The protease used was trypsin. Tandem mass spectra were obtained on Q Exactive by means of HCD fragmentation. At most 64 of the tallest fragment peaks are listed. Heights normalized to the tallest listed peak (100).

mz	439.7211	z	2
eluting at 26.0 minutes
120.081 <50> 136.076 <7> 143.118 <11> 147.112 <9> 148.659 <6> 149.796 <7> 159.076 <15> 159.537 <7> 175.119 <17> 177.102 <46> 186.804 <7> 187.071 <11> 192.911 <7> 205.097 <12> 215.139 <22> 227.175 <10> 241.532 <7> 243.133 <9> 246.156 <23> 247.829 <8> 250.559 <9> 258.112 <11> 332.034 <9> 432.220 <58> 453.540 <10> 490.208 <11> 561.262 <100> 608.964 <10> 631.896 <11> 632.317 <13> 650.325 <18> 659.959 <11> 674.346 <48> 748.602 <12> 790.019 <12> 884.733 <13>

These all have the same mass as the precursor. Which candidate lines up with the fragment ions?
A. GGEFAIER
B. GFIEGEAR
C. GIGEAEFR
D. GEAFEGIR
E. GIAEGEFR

B, which is GFIEGEAR. Matched b and y ions: 1 for A, 6 for B, 1 for C, 3 for D and 1 for E.

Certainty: almost certain, 99%
Identified fragments: imm F = 120.081; int EG-CO = 159.076; y1 = 175.119; a2 = 177.102; int EG = 187.071; b2 = 205.097; int IE-CO = 215.139; int IE = 243.133; y2 = 246.156; y4 = 432.220; y5 = 561.262; y6 = 674.346